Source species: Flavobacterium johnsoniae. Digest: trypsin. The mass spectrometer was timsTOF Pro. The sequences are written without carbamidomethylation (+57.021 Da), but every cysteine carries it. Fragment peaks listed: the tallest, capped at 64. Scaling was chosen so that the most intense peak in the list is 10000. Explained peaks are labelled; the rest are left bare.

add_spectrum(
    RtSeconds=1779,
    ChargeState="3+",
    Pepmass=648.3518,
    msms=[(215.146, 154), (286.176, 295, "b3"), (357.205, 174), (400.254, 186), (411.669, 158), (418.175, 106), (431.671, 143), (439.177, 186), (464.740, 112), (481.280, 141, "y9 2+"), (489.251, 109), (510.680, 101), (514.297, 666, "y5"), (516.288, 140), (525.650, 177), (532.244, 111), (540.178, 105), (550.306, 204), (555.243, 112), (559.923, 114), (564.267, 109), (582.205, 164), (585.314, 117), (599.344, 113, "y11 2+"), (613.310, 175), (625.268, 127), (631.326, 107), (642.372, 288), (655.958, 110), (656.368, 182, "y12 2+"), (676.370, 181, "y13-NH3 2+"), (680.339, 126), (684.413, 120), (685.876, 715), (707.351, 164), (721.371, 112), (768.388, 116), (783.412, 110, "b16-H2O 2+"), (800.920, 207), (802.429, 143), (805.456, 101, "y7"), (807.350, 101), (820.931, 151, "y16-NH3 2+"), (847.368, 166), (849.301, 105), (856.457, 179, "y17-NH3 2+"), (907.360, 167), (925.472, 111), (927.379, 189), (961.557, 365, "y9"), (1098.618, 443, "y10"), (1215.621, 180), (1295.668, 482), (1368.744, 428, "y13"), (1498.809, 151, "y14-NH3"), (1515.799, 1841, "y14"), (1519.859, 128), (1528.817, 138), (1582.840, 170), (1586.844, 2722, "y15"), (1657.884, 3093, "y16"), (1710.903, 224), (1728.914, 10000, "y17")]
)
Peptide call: TIAAAFGNVHGVYKPGNVK [near certain]
Modified residues: none | Precursor error: -4.6 ppm | Matched intensity: 74% | Bond coverage: 11 of 18 | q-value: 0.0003 | Specificity: one end was not made by the enzyme